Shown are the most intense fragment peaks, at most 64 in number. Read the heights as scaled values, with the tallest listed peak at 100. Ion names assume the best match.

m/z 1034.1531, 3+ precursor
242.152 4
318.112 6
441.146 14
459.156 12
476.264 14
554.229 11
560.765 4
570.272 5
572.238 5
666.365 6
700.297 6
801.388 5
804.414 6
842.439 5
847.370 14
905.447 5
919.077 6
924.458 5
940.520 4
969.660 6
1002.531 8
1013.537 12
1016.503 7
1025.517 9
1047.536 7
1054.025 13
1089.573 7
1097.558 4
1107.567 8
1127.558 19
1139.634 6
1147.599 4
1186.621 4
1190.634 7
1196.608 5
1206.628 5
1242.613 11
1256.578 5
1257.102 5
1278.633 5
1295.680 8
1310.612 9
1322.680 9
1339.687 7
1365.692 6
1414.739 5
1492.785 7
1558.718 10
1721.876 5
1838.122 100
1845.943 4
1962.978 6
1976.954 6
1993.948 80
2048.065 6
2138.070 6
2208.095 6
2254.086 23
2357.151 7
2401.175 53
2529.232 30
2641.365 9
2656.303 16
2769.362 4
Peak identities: int(LQ) = 242.152, b4-H2O = 441.146, b4 = 459.156, y4 = 476.264, b5-H2O = 554.229, y11^2+ = 560.765, b5 = 572.238, b6 = 700.297, y7 = 804.414, b7 = 847.370, b16-H2O^2+ = 924.458, y20^2+ = 1054.025, y21^2+ = 1127.558, y19-NH3 = 1976.954, y19 = 1993.948, y21 = 2254.086, y22 = 2401.175, y23 = 2529.232
Call: C[+39.9949]DISLQFFLPFSLGKEDGSGDRGDGPFR (35%); else something else (65%)

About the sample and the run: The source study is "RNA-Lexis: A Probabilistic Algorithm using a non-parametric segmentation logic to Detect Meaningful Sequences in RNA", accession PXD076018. The specimen is from Homo sapiens. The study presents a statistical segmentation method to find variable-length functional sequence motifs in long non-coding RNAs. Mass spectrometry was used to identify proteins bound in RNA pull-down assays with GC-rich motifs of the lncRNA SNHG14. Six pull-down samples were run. Cleavage enzyme: trypsin. The measurements were made on Orbitrap Exploris 480. Note that fragments of known charge are reported as if singly charged.